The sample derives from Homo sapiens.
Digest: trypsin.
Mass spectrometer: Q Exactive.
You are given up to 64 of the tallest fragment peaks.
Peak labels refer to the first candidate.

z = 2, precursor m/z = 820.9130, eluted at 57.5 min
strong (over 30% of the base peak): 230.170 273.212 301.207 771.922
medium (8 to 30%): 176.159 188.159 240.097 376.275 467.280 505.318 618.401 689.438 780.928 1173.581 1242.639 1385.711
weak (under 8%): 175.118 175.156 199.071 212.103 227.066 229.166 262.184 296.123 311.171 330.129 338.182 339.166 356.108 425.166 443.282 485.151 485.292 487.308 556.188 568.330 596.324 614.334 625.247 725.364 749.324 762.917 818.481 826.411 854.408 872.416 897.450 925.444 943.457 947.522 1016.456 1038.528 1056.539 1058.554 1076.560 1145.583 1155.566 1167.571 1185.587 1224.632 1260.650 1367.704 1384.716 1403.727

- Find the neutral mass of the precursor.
  1639.811 Da, found by subtracting 1.00728 from the m/z and multiplying the difference by 2.

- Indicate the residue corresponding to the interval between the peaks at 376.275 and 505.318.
  The residue mass of glutamate (E) is 129.043, which matches the gap of 129.043.

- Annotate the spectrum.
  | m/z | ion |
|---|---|
| 376.275 | y1 |
| 505.318 | y2 |
| 618.401 | y3 |
| 689.438 | y4 |
| 818.481 | y5 |
| 947.522 | y6 |
| 1076.560 | y7 |
| 301.207 | b1 |
| 487.308 | y2-H2O |
| 1058.554 | y7-H2O |
| 1145.583 | y8-H3PO4 |
| 1242.639 | y9-H3PO4 |
| 467.280 | b3-H3PO4 |
| 596.324 | b4-H3PO4 |
| 725.364 | b5-H3PO4 |
| 854.408 | b6-H3PO4 |
| 925.444 | b7-H3PO4 |
| 1038.528 | b8-H3PO4 |
| 1167.571 | b9-H3PO4 |
| 273.212 | a1 |
| 771.922 | parent-H3PO4^2 |
| 330.129 | internal-EEA |
| 230.170 | whole tag |

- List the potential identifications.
  [TMT6plex]-APS[Phospho]EEEALEK[TMT6plex], probability 0.99

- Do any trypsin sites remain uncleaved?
  No, none.

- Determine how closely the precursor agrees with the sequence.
  That is an error of +0.2 ppm, since the calculated m/z is 820.9129.

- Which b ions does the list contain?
  b1.